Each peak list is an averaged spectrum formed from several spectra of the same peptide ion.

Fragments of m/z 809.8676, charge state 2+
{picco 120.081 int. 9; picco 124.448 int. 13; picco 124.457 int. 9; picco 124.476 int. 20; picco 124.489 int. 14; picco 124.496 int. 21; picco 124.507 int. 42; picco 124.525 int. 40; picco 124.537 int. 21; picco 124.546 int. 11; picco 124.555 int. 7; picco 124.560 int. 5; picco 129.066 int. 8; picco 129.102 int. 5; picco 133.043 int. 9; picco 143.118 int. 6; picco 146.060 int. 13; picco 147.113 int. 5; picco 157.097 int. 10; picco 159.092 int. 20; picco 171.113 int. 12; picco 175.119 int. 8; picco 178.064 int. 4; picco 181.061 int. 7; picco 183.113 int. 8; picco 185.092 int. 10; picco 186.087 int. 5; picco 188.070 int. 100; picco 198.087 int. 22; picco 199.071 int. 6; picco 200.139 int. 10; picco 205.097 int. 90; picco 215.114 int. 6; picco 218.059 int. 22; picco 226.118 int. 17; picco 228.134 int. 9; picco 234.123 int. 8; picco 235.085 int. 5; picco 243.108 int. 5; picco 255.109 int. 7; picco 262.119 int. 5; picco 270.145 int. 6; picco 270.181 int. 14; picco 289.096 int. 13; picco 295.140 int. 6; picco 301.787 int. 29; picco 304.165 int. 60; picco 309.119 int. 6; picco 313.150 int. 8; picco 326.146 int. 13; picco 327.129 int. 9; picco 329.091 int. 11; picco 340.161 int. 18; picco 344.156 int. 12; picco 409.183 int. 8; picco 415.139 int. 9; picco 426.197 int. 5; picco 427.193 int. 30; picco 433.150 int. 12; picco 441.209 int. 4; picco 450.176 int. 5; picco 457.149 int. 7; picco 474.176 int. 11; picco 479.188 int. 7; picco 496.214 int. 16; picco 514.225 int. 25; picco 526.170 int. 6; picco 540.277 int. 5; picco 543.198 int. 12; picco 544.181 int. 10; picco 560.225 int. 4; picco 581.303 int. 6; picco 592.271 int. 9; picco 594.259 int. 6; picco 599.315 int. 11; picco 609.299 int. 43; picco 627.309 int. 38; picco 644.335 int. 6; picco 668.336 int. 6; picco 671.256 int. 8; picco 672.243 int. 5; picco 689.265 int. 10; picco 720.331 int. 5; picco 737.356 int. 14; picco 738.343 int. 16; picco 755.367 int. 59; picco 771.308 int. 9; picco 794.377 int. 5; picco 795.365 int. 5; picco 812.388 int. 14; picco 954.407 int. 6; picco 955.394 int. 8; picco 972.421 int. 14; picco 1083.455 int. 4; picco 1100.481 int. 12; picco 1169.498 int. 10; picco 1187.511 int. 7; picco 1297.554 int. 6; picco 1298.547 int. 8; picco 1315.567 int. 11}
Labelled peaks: 205.097 y1 +W, 304.165 y2 +V, 185.092 b2 +SP, 313.150 b3 +Q, 427.193 b4 +N, 514.225 b5 +S, 627.309 b6 +I, 755.367 b7 +Q, 812.388 b8 +G, 972.421 b9 +C[Carbamidomethyl], 1100.481 b10 +Q, 1187.511 b11 +S, 1315.567 b12 +Q, 295.140 b3-18, 409.183 b4-18, 496.214 b5-18, 609.299 b6-18, 737.356 b7-18, 738.343 b7-17, 794.377 b8-18, 795.365 b8-17, 954.407 b9-18, 955.394 b9-17, 1083.455 b10-17, 1169.498 b11-18, 1297.554 b12-18, 1298.547 b12-17, 157.097 a2, 599.315 a6, 186.087 QG internal, 200.139 QV-28 internal, 215.114 QN-28 internal, 218.059 GC[Carbamidomethyl] internal, 226.118 PQ internal, 228.134 QV internal, 243.108 QN internal, 289.096 C[Carbamidomethyl]Q internal, 326.146 QSQ-18 internal, 340.161 PQN internal, 344.156 QSQ internal, 433.150 GC[Carbamidomethyl]QS internal, 474.176 QGC[Carbamidomethyl]Q internal, 540.277 PQNSI internal, 668.336 PQNSIQ internal, 133.043 imm C(cam), 159.092 imm W
ID: SPQNSIQGC[Carbamidomethyl]QSQVW 99%
Modified residues: carbamidomethylation on C9 | Formula: C67H103N21O24S | Calculated mass: 1617.7206 Da | Protein match: Cysteine desulfuration protein SufE (sufE, P76194)

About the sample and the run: Sample organism: Escherichia coli. MS2 fragmentation method: HCD.